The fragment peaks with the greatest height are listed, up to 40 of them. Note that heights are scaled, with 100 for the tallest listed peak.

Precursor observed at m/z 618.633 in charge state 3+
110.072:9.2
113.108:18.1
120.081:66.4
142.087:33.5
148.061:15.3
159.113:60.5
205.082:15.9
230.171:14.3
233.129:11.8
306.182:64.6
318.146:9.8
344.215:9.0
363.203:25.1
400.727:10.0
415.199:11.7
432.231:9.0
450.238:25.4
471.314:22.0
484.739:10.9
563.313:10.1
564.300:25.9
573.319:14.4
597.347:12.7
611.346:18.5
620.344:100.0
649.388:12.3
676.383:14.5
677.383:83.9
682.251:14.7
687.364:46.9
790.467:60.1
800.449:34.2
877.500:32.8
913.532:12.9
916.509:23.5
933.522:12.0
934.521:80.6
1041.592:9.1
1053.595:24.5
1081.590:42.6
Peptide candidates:
* (tmt)-NTQNLIQMPYGC(cam)GE, probability 0.90
* (tmt)-NTQNLLQMPYGC(cam)GE, probability 0.10
Theoretical neutral mass: 1852.8651 Da
Explained intensity: 17%
Cleavages seen: 9 of 13
Observed mass: 1852.877 Da
Order not fixed by the main ion series: T2-Q3, P9-C12
Ion assignments for the leading candidate: 148.061 -> y1, 205.082 -> y2, 230.171 -> whole tag, 344.215 -> b1, 573.319 -> b3, 682.251 -> y6, 687.364 -> b4, 800.449 -> b5, 913.532 -> b6, 1041.592 -> b7

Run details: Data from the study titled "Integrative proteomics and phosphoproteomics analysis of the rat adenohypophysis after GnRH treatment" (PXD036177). The biological material was derived from Rattus norvegicus. The digest was prepared with trypsin. The spectra come from Q Exactive HF, and fragmentation was by HCD.